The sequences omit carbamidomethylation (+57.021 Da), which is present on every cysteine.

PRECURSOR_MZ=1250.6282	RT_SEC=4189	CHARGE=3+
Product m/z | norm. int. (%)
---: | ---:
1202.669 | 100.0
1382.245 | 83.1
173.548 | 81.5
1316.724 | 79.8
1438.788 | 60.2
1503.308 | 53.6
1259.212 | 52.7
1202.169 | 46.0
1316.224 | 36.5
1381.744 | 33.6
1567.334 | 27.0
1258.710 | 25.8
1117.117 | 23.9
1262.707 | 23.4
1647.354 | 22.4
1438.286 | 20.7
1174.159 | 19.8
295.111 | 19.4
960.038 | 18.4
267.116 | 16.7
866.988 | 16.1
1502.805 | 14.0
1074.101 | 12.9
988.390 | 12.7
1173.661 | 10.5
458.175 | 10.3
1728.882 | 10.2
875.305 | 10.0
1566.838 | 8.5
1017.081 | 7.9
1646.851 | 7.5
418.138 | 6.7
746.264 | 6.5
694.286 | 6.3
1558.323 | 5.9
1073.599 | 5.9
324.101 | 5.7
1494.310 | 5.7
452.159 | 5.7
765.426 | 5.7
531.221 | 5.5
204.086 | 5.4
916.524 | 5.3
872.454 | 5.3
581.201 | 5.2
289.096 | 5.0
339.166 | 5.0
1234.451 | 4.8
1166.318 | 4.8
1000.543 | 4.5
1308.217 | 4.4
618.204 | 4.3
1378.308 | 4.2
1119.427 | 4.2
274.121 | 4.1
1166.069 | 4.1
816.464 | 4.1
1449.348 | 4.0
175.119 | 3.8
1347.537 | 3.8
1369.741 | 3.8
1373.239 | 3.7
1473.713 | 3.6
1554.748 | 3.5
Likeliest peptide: MYYCQELMDLGLSNLSVTNRVPSSLIFTIQTR
Reliability: 99%
Formula: C164H265N43O51S3
Calculated mass: 3748.8627 Da
Backbone bonds with an ion: 19 of 31
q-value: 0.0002
Order not shown by the fragments: M1-Y2, N14-L15, N19-V21, P22-I26, F27-T31
Fragment annotation: y22++ 13C (1202.669) | y25++ 13C (1382.245) | y24++ 13C (1316.724) | y26++ 13C (1438.788) | y23++ 13C (1259.212) | y22++ (1202.169) | y24++ (1316.224) | y25++ (1381.744) | y28++ 13C (1567.334) | y23++ (1258.710) | y20++ (1117.117) | y11+ (1262.707) | y29++ 13C (1647.354) | y26++ (1438.286) | y21++ 13C (1174.159) | b2+ (295.111) | y17++ (960.038) | a2+ (267.116) | y15++ (866.988) | y27++ (1502.805) | y19++ 13C (1074.101) | b7+ (988.390) | y21++ (1173.661) | b3+ (458.175) | b6+ (875.305) | y28++ (1566.838) | y29++ (1646.851) | int CQE (418.138) | b5+ (746.264) | y28-NH3++ (1558.323) | y19++ (1073.599) | int YCQ (452.159) | y6+ (765.426) | int CQEL (531.221) | y16++ (916.524) | int YCQE (581.201) | b9+ (1234.451) | b4+ (618.204) | b8+ (1119.427) | y14++ (816.464) | y1+ (175.119) | b10+ (1347.537) | y25-NH3++ (1373.239)

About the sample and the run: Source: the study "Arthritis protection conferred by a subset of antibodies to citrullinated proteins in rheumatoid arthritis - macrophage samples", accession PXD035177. Derived from Mus musculus. Recorded for this sample: material: macrophage protein extract; treatment: LPS stimulation overnight; dose: 500 ng/ml LPS; extract: immunoprecipitation with biotinylated monoclonal antibody. The protease used was trypsin. The fragmentation method was HCD, and the measurements were made on Orbitrap Fusion Lumos.